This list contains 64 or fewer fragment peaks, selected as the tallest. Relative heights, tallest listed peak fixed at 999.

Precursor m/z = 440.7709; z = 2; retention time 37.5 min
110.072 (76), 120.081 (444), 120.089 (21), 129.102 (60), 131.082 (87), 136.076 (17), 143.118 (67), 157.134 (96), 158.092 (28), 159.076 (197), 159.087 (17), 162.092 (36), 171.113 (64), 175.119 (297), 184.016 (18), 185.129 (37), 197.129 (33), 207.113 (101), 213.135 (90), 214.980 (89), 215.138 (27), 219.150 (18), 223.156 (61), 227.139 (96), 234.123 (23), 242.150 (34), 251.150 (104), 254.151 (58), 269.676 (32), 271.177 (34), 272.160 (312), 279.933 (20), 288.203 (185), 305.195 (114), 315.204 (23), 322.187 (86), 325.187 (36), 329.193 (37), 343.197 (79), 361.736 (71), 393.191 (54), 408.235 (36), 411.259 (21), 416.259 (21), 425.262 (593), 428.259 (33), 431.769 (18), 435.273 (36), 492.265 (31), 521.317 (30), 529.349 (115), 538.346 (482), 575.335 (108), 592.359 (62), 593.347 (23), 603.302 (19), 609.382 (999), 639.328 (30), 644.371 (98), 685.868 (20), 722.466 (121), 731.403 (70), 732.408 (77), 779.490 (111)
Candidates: {"TGLAIHIR": "99%"}
PTMs: none | Monoisotopic mass: 879.5290 Da | Mass error: -2.0 ppm | Explained intensity: 73% | Protein's organism: Homo sapiens | Measured neutral mass: 879.527 Da
Peaks accounted for:
110.072 76 imm. H
120.081 444 unknown
120.089 21 unknown
129.102 60 unknown
131.082 87 a2+
136.076 17 unknown
143.118 67 int(GL-CO)
157.134 96 int(LA-CO)
158.092 28 y1-NH3+
159.076 197 b2+
159.087 17 unknown
162.092 36 unknown
171.113 64 int(GL)
175.119 297 y1+
184.016 18 unknown
185.129 37 int(LA)
197.129 33 unknown
207.113 101 unknown
213.135 90 unknown
214.980 89 unknown
215.138 27 unknown
219.150 18 unknown
223.156 61 int(IH-CO)
227.139 96 unknown
234.123 23 unknown
242.150 34 int(GLA)
251.150 104 int(IH)
254.151 58 b3-H2O+
269.676 32 y4++
271.177 34 y2-NH3+
272.160 312 b3+
279.933 20 unknown
288.203 185 y2+
305.195 114 y5++
315.204 23 a4+
322.187 86 int(AIH)
325.187 36 b4-H2O+
329.193 37 unknown
343.197 79 b4+
361.736 71 y6++
393.191 54 unknown
408.235 36 y3-NH3+
411.259 21 unknown
416.259 21 unknown
425.262 593 y3+
428.259 33 unknown
431.769 18 precursor-H2O++
435.273 36 int(LAIH)
492.265 31 unknown
521.317 30 y4-NH3+
529.349 115 unknown
538.346 482 y4+
575.335 108 b6-H2O+
592.359 62 y5-NH3+
593.347 23 unknown
603.302 19 unknown
609.382 999 y5+
639.328 30 unknown
644.371 98 unknown
685.868 20 unknown
722.466 121 y6+
731.403 70 unknown
732.408 77 unknown
779.490 111 y7+

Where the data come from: Species of origin: Homo sapiens. The fragmentation method was HCD.